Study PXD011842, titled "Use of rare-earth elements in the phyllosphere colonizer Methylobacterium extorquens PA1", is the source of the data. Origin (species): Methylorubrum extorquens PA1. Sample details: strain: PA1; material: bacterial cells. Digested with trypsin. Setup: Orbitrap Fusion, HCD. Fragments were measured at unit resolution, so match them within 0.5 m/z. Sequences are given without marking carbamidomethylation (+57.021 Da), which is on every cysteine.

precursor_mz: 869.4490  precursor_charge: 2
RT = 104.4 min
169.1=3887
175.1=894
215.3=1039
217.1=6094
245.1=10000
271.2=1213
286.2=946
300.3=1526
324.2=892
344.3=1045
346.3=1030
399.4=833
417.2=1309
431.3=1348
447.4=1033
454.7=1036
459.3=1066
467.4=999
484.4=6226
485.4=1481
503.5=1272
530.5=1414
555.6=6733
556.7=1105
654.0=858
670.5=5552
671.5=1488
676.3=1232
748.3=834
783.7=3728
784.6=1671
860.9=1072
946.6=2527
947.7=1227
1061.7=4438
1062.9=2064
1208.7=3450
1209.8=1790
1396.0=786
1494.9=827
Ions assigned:
b2: 245.1
y5: 555.6
y4: 484.4
a2: 217.1
y6: 670.5
y9: 1061.7
y7: 783.7
y10: 1208.7
y8: 946.6
y9 M+1: 1062.9
y10 M+1: 1209.8
y7 M+1: 784.6
y6 M+1: 671.5
y4 M+1: 485.4
b5: 530.5
a4: 431.3
y8 M+1: 947.7
y2-NH3: 271.2
y5 M+1: 556.7
b4: 459.3
b3: 344.3
y4-NH3: 467.4
y1: 175.1
Rank 1: LMVDAFDYLDAPVLR - 0.99
Modified residues: none; Elemental formula: C80H124N18O23S; Error: +1.6 ppm; Intensity explained: 77%; Backbone bonds with an ion: 11 of 14; Precursor neutral mass: 1736.883 Da